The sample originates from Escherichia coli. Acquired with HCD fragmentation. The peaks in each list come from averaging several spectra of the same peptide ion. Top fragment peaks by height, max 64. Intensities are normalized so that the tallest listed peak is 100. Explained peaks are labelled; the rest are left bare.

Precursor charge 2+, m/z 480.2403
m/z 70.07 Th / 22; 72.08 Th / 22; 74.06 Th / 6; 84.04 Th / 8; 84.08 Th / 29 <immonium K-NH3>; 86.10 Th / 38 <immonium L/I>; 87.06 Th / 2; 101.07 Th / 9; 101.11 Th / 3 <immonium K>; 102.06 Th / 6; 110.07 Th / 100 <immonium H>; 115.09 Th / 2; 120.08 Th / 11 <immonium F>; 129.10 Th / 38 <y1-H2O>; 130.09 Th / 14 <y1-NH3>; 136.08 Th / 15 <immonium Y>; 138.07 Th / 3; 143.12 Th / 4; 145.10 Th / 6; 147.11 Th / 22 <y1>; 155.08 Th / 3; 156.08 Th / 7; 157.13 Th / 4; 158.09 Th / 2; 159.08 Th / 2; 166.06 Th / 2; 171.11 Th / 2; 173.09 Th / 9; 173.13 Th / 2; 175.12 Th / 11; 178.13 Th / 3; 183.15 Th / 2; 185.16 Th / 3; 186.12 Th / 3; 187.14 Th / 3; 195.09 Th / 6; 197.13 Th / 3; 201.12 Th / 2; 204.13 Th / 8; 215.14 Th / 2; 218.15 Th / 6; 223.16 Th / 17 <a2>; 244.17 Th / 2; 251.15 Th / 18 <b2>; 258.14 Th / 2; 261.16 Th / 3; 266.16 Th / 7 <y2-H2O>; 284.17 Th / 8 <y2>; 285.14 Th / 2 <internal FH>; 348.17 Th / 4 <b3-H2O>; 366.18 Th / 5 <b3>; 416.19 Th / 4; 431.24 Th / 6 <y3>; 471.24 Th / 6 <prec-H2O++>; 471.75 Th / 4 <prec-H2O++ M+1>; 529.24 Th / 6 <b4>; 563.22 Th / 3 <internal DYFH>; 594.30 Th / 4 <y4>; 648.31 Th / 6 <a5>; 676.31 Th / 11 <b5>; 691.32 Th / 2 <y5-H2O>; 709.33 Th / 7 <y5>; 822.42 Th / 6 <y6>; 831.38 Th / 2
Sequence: HLDYFHK, probability 99%
Calculated mass: 958.4661 Da; Cleavages seen: 6 of 6; Stretches of unproven order: none